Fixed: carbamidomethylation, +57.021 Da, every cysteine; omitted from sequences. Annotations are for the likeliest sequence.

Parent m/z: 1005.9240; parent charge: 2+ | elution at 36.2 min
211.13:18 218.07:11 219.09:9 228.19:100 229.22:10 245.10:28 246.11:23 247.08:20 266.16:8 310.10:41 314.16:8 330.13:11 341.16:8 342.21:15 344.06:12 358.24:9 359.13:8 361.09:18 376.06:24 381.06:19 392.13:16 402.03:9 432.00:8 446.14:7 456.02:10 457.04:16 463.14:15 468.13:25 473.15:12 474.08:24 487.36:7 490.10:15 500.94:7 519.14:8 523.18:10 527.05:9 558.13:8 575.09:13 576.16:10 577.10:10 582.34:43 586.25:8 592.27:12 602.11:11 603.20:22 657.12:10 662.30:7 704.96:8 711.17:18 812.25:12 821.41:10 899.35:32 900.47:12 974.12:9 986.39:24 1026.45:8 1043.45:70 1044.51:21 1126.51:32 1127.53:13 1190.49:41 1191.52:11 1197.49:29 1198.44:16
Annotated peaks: 310.10: y2 +YK; 381.06: y3 +A; 468.13: y4 +S; 582.34: y5 +N; 711.17: y6 +E; 812.25: y7 +T; 899.35: y8 +S; 986.39: y9 +S; 1043.45: y10 +G; 1190.49: y11 +M(ox); 704.96: y13 2+ +FA; 228.19: b2 +LN; 474.08: b4 +MD; 603.20: b5 +E; 821.41: b7 +FA; 1026.45: y10-NH3; 211.13: b2-NH3; 341.16: b3-H2O; 342.21: b3-NH3; 456.02: b4-H2O; 457.04: b4-NH3; 586.25: b5-NH3; 446.14: a4; 575.09: a5; 900.47: y8 13C; 1044.51: y10 13C; 1191.52: y11 13C
Potential peptides:
- LNMDEFAM(ox)GSSTENSAYK (very strong, 99%)
Modified residues: oxidation on M8 | Chemical formula: C83H127N21O33S2 | Error: -0.6 ppm | Matched intensity: 57% | Bonds covered: 13 of 17 | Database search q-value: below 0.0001 | Taxon: Bacillus subtilis | Order not fixed by the main ion series: L1-N2, M3-D4, F6-A7, Y17-K18

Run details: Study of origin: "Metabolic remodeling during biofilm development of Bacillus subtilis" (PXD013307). Origin (species): Bacillus subtilis subsp. subtilis NCIB 3610 = ATCC 6051 = DSM 10. Recorded for this sample: strain: NCIB 3610; material: pellicle biofilm cells; time: 28 h. Digest: trypsin. The fragments were produced by HCD. Low-resolution MS/MS; allow 0.5 m/z on fragment masses.